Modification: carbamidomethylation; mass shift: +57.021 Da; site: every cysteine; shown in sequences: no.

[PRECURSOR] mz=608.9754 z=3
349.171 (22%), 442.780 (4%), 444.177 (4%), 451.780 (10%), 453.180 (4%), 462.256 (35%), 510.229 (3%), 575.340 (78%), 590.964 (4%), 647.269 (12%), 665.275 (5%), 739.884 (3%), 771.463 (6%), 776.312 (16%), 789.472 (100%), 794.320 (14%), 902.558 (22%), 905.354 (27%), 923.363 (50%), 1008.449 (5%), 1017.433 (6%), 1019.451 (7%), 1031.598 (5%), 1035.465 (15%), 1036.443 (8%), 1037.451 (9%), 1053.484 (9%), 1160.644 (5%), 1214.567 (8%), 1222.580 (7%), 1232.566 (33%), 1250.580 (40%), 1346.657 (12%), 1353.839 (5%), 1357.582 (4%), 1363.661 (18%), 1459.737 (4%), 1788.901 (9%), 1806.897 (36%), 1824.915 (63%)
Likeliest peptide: EDKYEEEIK[+86.0368]LLSDK (prob. 0.90)
PTMs: hydroxyisobutyrylation on K9
Theoretical neutral mass: 1823.9040 Da
Precursor error: +0.2 ppm
Matched intensity: 82%
Bonds covered: 7 of 13
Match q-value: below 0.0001
Residues the ladder does not order: E1-E5, S12-K14
Ion assignments:
349.171 (22%) [y(3)], 442.780 (4%) [y(7)-H2O^2], 444.177 (4%) [?], 451.780 (10%) [y(7)^2], 453.180 (4%) [b(7)-H2O^2], 462.256 (35%) [y(4)], 510.229 (3%) [?], 575.340 (78%) [y(5)], 590.964 (4%) [?], 647.269 (12%) [b(5)-H2O], 665.275 (5%) [b(5)], 739.884 (3%) [?], 771.463 (6%) [y(6)-H2O], 776.312 (16%) [b(6)-H2O], 789.472 (100%) [y(6)], 794.320 (14%) [b(6)], 902.558 (22%) [y(7)], 905.354 (27%) [b(7)-H2O], 923.363 (50%) [b(7)], 1008.449 (5%) [a(8)], 1017.433 (6%) [?], 1019.451 (7%) [?], 1031.598 (5%) [y(8)], 1035.465 (15%) [?], 1036.443 (8%) [b(8)], 1037.451 (9%) [b(8) isotope], 1053.484 (9%) [?], 1160.644 (5%) [y(9)], 1214.567 (8%) [?], 1222.580 (7%) [a(9)], 1232.566 (33%) [b(9)-H2O], 1250.580 (40%) [b(9)], 1346.657 (12%) [?], 1353.839 (5%) [?], 1357.582 (4%) [?], 1363.661 (18%) [b(10)], 1459.737 (4%) [?], 1788.901 (9%) [?], 1806.897 (36%) [?], 1824.915 (63%) [precursor]

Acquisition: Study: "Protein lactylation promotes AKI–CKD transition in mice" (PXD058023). Origin (species): Mus musculus. Conditions of this sample: material: kidney. The protein sample was treated with trypsin for digestion. MS/MS acquired on timsTOF Pro. Charge deconvolution was applied to those fragments whose charge was readable.